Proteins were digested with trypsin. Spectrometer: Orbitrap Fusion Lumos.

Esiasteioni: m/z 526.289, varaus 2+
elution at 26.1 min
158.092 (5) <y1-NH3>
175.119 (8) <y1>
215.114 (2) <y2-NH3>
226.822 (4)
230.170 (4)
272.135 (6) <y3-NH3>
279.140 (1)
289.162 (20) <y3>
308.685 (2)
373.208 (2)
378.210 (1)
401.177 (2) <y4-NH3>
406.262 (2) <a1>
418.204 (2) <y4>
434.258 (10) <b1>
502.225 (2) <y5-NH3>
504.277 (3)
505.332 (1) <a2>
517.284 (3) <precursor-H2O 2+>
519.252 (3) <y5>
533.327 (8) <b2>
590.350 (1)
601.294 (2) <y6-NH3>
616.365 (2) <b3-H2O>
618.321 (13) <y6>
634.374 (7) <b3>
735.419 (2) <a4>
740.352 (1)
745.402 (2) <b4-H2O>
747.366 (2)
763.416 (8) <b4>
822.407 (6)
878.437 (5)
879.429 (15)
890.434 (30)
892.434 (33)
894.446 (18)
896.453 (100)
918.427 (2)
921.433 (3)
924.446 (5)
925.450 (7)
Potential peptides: {"[TMTpro]-EVTEGGR": "99%"}
Mods: a TMTpro tag on the N-terminus; Bond coverage: 5 of 6; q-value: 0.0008; Precursor neutral mass: 1050.563 Da; Order taken from the database: none